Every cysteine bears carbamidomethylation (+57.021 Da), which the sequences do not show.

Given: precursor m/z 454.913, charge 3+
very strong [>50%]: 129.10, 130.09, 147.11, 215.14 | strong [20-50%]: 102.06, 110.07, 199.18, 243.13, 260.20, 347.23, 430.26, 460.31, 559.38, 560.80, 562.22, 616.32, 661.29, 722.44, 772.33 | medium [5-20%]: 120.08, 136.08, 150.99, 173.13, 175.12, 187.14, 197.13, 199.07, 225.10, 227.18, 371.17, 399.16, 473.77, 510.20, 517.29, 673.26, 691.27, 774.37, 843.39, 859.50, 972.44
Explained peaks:
y1: 147.11
y2: 260.20
y3: 347.23
y4: 460.31
y5: 559.38
y6: 722.44
y7: 859.50
y7 2+: 430.26
y8 2+: 473.77
y9 2+: 517.29
y10 2+: 560.80
b2: 243.13
y1-H2O: 129.10
y1-NH3: 130.09
y11-H2O 2+: 616.32
a2: 215.14
int(SH): 225.10
int(SSSH): 399.16
imm(E): 102.06
imm(H): 110.07
imm(Y): 136.08
Shortlist:
  LESSSHYVISLK | 99%
Modified residues: none | Calculated monoisotopic mass: 1361.7191 Da | Matched intensity: 73% | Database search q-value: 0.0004 | Residues whose order the peaks leave open: L1-E2

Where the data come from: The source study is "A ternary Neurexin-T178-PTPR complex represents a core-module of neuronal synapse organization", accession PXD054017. Species in the dataset: Mus musculus and Rattus norvegicus. Peptides were produced with trypsin as the protease.